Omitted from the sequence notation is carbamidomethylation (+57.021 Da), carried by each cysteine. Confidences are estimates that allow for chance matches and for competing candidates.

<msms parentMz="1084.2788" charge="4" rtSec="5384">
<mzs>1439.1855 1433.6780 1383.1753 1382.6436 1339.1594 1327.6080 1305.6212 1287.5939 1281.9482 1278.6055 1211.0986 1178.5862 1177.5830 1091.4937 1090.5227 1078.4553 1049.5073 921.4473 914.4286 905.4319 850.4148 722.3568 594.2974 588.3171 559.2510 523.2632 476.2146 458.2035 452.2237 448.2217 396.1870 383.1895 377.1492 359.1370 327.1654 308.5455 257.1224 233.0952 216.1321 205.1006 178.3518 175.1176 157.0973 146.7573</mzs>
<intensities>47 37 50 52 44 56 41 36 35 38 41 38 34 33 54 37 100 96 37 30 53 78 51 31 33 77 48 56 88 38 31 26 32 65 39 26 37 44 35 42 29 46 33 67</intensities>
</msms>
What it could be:
  TMSGVPTNTYYNLQAQQQLQLQHQQQQQQAQQAAGGYR (prob. 90%)
Modifications: none | Calculated mass: 4333.0683 Da | Mass error: +4.1 ppm | Neutral mass: 4333.086 Da | Residues the ladder does not order: T1-M2, S3-G4, P6-Q25, G35-Y37
Fragment matches: int(GV) = 157.10, y1 = 175.12, a2 = 205.10, b2 = 233.10, int(QQ) = 257.12, b4-H2O = 359.14, b4 = 377.15, a5 = 448.22, y4 = 452.22, b5-H2O = 458.20, b5 = 476.21, y5 = 523.26, y6 = 594.30, y7 = 722.36, y8 = 850.41, y16-NH3++ = 905.43, y9 = 921.45, y10 = 1049.51, y11 = 1177.58, y11 isotope = 1178.59, y12 = 1305.62, y13 = 1433.68

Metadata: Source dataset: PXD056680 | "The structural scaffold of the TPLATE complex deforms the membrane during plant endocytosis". Organism: Arabidopsis thaliana. Purified TPLATE complex crosslinked with DSSO in solution, reduced, alkylated, Trypsin/LysC digested; nanoLC on 50 cm μPAC C18 column, Orbitrap Fusion Lumos data-dependent acquisition with stepped HCD. Digestion: trypsin.